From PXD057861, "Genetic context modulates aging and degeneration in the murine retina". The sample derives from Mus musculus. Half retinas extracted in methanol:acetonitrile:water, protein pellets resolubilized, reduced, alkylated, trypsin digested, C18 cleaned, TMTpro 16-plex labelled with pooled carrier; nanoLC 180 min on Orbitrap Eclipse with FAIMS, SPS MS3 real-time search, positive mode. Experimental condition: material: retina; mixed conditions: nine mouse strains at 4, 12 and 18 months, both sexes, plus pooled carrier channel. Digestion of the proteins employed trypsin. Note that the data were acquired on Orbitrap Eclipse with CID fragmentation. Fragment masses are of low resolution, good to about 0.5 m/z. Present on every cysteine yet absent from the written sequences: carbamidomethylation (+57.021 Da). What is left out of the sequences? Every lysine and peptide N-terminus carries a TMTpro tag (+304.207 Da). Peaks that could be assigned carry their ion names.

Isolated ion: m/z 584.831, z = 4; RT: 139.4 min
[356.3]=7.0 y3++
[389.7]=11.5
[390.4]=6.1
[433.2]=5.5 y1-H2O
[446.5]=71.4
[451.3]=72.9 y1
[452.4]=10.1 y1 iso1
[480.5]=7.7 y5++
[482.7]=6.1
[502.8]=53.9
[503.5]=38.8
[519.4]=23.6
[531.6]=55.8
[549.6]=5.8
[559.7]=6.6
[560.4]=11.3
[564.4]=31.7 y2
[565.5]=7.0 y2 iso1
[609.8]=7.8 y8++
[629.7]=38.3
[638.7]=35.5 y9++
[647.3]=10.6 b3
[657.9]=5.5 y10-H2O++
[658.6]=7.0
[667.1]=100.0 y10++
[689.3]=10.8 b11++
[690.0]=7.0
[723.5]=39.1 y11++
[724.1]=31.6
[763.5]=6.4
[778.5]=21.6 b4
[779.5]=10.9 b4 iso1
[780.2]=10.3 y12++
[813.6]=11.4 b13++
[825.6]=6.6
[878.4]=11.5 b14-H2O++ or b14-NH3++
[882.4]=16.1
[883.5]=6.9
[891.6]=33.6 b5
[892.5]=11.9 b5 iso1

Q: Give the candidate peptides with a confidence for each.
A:
1. VNEMIIGGGMAFTFLK (prob. 0.99)

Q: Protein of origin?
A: Phosphoglycerate kinase 1 (Pgk1, P09411), residues 231 to 246.

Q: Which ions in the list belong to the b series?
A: b3, b4, b5, b11 and b13.

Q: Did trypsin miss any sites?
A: None.

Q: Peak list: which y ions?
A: y1, y2, y3, y5, y8, y9, y10, y11 and y12.